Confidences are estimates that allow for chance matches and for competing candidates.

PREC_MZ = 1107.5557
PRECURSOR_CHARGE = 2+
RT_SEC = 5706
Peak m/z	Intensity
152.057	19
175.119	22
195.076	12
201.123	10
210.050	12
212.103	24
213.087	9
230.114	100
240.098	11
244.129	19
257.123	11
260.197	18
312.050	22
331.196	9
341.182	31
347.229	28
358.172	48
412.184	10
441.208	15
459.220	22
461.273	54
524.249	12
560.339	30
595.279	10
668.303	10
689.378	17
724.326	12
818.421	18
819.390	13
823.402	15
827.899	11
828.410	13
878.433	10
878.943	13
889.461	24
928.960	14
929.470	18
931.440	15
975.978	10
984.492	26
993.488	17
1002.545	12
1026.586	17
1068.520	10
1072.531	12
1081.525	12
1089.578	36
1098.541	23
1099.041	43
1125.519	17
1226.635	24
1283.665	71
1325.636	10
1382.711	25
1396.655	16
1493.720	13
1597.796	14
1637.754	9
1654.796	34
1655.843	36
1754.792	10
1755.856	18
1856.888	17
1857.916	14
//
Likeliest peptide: TQQTTGSQVGHSLAEEVNSIK [0.99]
Modified residues: none | Formula: C91H152N28O36 | Monoisotopic mass: 2213.0924 Da | Mass error: +2.0 ppm | Explained intensity: 67% | From protein: Major sperm protein (CELE_F53B6.4, Q9XVN1) | Protein positions: 212-232 | Order not fixed by the main ion series: T1-Q2, T5-G6, S7-Q8, I20-K21
Labelled peaks: 201.123: int(SL), 212.103: b2-H2O, 213.087: b2-NH3, 230.114: b2, 257.123: int(QQ), 260.197: y2, 347.229: y3, 358.172: b3, 441.208: b4-H2O, 459.220: b4, 461.273: y4, 560.339: y5, 689.378: y6, 818.421: y7, 819.390: b16-NH3++, 827.899: b16++, 878.433: y17++, 889.461: y8, 928.960: y18++, 931.440: b9, 984.492: y19-NH3++, 1002.545: y9, 1072.531: y10-NH3, 1089.578: y10, 1098.541: precursor-H2O++, 1099.041: precursor-NH3++, 1125.519: b11, 1226.635: y11, 1283.665: y12, 1325.636: b13, 1382.711: y13, 1396.655: b14, 1597.796: y15, 1637.754: b16-NH3, 1654.796: b16, 1755.856: y17

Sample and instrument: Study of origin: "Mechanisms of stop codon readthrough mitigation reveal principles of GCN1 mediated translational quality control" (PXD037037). The study's record names Caenorhabditis elegans and Homo sapiens. The protein sample was treated with trypsin for digestion. Measured on Q Exactive HF (HCD).